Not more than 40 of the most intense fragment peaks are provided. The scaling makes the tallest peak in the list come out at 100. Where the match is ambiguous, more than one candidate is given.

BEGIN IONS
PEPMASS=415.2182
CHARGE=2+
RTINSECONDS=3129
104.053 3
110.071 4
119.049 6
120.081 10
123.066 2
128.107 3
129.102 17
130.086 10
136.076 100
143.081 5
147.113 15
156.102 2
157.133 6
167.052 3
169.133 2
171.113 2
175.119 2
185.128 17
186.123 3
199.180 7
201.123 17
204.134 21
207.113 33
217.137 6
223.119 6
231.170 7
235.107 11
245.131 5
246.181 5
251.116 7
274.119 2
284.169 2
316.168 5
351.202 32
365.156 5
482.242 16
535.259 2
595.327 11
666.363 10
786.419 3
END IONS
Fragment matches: immonium M 104.053; immonium F 120.081; y1-H2O+ 129.102; y1-NH3+ 130.086; immonium Y 136.076; y1+ 147.113; AI-CO internal 157.133; AI internal 185.128; y2-H2O+ 186.123; y2+ 204.134; a2+ 207.113; IM-CO internal 217.137; b2+ 235.107; IM internal 245.131; AIM internal 316.168; y3+ 351.202; y4+ 482.242; y5+ 595.327; y6+ 666.363
Best match: YAIMFGK, very high, 99%
Backbone bonds with an ion: 6 of 6
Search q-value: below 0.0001
From protein: FACT complex subunit spt16 (dre4, Q8IRG6)
Taxon: Drosophila melanogaster

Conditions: Sample organism: Drosophila melanogaster. Proteins were digested with trypsin. The fragmentation method was HCD, and the measurements were made on Q Exactive.